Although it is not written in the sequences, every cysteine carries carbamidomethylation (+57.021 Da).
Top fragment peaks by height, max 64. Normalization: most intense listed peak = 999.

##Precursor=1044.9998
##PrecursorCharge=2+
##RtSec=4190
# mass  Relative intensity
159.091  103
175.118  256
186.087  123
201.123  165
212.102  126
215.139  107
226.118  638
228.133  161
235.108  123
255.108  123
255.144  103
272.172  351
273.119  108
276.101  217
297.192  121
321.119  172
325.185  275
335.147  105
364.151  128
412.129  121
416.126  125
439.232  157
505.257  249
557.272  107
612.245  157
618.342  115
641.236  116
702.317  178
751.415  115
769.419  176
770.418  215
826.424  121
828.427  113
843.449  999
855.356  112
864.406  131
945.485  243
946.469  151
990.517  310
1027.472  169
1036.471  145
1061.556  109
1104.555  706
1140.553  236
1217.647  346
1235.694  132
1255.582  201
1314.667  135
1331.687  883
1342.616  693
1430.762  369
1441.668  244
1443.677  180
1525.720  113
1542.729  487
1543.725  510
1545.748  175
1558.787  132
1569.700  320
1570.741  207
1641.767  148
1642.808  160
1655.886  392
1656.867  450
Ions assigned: 175.118 [y1]; 335.147 [y2]; 505.257 [y4]; 618.342 [y5]; 843.449 [y7]; 990.517 [y8]; 1104.555 [y9]; 1217.647 [y10]; 1331.687 [y11]; 1430.762 [y12]; 1558.787 [y13]; 1655.886 [y14]; 828.427 [y14 2+]; 1641.767 [b15]; 826.424 [y7-NH3]; 1314.667 [y11-NH3]; 416.126 [b4-H2O]; 641.236 [b6-H2O]; 1036.471 [parent-NH3 2+]; 325.185 [int PQV]; 439.232 [int PQVN]
Proposed sequence: EGSCPQVNINFPQLGLCR (prob. 0.99)
Monoisotopic mass: 2087.9881 Da
Precursor mass error: -1.5 ppm
Matched intensity: 41%
Bond coverage: 13 of 17
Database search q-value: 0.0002
Protein: WAP four-disulfide core domain protein 2 (WFDC2, Q14508)
Residues: 77-94
Species: Homo sapiens
Measured neutral mass: 2087.985 Da

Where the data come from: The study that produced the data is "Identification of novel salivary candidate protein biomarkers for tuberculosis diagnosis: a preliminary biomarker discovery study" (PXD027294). Sample species: Homo sapiens. Saliva from people presenting with symptoms suggestive of tuberculosis was profiled by label-free shotgun proteomics to find candidate diagnostic protein biomarkers. Eleven confirmed TB cases were age-matched with eleven patients with other respiratory diseases, and pooled TB and non-TB samples were also run. Sample conditions: material: saliva. Protease: trypsin. For these measurements the instrument was Q Exactive and fragmentation was done by HCD.